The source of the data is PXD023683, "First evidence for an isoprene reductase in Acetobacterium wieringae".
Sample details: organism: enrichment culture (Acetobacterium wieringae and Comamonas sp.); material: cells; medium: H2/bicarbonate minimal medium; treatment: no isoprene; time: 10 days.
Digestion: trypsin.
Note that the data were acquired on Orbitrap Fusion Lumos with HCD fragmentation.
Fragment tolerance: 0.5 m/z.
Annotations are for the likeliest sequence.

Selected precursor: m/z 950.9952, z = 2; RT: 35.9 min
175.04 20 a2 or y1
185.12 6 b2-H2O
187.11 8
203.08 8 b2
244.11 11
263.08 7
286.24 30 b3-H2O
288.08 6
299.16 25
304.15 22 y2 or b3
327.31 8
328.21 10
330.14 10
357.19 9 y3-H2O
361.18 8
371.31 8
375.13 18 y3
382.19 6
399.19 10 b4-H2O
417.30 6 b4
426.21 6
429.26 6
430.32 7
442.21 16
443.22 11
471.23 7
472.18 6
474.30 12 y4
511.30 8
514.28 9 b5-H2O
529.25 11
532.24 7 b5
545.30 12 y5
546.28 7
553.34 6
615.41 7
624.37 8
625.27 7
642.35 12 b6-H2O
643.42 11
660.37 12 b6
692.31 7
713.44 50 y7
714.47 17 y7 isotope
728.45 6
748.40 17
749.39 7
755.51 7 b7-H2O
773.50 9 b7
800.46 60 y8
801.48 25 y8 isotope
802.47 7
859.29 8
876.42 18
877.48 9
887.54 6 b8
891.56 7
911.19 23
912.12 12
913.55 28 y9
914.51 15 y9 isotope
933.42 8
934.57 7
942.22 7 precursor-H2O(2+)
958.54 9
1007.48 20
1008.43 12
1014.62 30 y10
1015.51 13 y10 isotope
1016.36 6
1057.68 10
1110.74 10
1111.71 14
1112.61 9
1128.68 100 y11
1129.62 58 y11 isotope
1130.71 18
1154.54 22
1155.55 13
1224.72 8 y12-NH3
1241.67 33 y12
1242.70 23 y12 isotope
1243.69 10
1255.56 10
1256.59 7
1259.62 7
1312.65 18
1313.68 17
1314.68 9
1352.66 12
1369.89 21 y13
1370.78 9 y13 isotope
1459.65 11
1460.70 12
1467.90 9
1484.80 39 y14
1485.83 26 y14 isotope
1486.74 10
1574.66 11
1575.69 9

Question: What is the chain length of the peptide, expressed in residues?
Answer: The peptide has 18 residues.

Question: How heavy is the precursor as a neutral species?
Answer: 1899.976 Da [(m/z − 1.00728) × 2].

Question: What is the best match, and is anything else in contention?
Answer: AMTIDQINTLSPAAVAER (99%)

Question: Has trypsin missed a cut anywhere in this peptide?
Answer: Missed cleavages: none.